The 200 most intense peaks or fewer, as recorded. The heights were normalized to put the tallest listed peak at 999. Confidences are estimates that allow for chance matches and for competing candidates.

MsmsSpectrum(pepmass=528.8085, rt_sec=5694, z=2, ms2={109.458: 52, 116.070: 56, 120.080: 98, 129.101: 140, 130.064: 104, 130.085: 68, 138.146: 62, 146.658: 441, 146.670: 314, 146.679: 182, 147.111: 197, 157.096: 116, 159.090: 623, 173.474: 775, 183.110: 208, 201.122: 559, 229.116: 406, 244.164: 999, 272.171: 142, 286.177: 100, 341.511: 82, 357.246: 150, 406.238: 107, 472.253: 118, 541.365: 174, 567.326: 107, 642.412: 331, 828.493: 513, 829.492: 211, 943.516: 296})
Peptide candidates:
1. LDWTALLPK (confidence 0.99)
Formula: C51H81N11O13
Monoisotopic mass: 1055.6015 Da
Precursor error: +0.9 ppm
Matched intensity: 63%
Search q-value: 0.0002
Organism: Labeo rohita
Order not fixed by the main ion series: A5-L6
Peaks accounted for: 129.101 [y(1)-18]; 130.085 [y(1)-17]; 147.111 [y(1)]; 159.090 [immonium W]; 201.122 [a(2)]; 229.116 [b(2)]; 244.164 [y(2)]; 357.246 [y(3)]; 406.238 [y(7)-17(2+)]; 472.253 [int WTAL]; 541.365 [y(5)]; 642.412 [y(6)]; 828.493 [y(7)]; 829.492 [y(7) isotope]; 943.516 [y(8)]

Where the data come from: Derived from Labeo rohita. Sample conditions: material: intestine tissue; treatment: vehicle (PBS injection); time: 48 hours post infection. Protease used: trypsin. Spectra were acquired by HCD fragmentation; the instrument was Orbitrap Fusion.